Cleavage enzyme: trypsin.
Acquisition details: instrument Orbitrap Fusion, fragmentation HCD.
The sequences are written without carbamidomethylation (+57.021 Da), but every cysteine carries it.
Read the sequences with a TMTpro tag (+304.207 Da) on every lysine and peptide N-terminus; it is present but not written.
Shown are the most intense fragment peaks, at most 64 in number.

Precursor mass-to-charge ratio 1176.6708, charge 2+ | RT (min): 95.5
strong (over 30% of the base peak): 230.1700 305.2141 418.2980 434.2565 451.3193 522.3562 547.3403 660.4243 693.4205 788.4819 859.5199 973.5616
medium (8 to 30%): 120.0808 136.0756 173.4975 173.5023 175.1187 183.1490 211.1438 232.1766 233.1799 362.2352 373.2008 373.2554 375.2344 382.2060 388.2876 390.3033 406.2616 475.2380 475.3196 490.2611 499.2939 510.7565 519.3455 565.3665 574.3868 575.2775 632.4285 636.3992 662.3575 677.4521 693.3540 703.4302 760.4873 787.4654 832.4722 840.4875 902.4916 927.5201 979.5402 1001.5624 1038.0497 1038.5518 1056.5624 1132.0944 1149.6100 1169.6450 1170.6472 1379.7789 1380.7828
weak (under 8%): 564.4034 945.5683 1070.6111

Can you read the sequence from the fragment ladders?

The neutral mass of the precursor (m/z 1176.6708, 2+) is 2351.327 Da.

The y-ion series, read from the C-terminus, with a start of 19.018 (water plus a proton):
y1 451.3193: +432.3015 = K(+304.21)
y2 522.3562: +71.0369 = A
y3 636.3992: +114.0430 = N
y4 693.4205: +57.0213 = G
y5 840.4875: +147.0670 = F
y6 927.5201: +87.0326 = S
y7 1056.5624: +129.0423 = E
y8 1169.6450: +113.0826 = L/I
y10 1379.7789: +210.1339 = possibly L/I + P
Spacing between the final y ion and MH+: 972.56 = residues left unassigned

From a start of one proton (1.007), the b ions read from the N-terminal end:
b 973.5616: +972.5543 = residues left unassigned
b 1070.6111: +97.0495 = P

Joining the ladders at b 1070.6111 and y 1169.6450: 113.09 = L/I

Together the steps give {972.5543}PLLESFGNAK, with each open stretch written as its mass. Mass does not tell L from I, so L stands for either.

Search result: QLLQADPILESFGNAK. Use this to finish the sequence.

(tmtpro)-QLLQAD weighs 972.556, for the gap of 972.5543.
Calculated mass 2351.335 Da; observed 2351.327 Da.

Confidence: very likely
Fragment matches:
m/z 451.3193: y1
m/z 522.3562: y2
m/z 636.3992: y3
m/z 693.4205: y4
m/z 840.4875: y5
m/z 927.5201: y6
m/z 1056.5624: y7
m/z 1169.6450: y8
m/z 1379.7789: y10
m/z 973.5616: b6
m/z 1070.6111: b7
m/z 1038.5518: y7-H2O
m/z 945.5683: a6
m/z 120.0808: immonium F
m/z 305.2141: intact tag
m/z 1170.6472: y8 isotope
m/z 1380.7828: y10 isotope